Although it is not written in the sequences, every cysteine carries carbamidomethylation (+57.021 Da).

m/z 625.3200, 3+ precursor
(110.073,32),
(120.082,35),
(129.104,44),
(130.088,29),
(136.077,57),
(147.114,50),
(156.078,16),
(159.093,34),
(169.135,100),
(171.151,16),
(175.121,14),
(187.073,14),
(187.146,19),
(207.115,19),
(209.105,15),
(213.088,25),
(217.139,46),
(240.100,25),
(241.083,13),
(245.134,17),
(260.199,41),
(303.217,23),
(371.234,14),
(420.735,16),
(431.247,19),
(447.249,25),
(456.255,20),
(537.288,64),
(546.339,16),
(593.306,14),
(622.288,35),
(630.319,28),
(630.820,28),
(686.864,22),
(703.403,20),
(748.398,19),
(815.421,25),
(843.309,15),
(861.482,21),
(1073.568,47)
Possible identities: {"LMEQLGEPDLSDKDRK": "firm, 99%"}
Formula: C78H132N22O29S
Matched intensity: 44%
Species: Homo sapiens
Precursor neutral mass: 1872.938 Da
Order not fixed by the main ion series: L1-M2, E3-Q4, G6-E7, P8-D9, S11-D12, K13-D14
Annotation: 129.104: y1-H2O; 130.088: y1-NH3; 147.114: y1; 217.139: a2; 245.134: b2; 303.217: y2; 431.247: y7++; 537.288: y9++; 546.339: y4; 630.319: y11++; 630.820: y11++ isotope; 686.864: y12++; 748.398: y6; 815.421: y14++; 861.482: y7; 1073.568: y9

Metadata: Sample species: Homo sapiens. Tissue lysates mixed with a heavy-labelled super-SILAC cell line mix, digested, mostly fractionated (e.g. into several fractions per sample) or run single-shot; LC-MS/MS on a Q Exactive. Sample details: material: cell line. Peptides were generated by digestion with trypsin. Fragmentation used: HCD.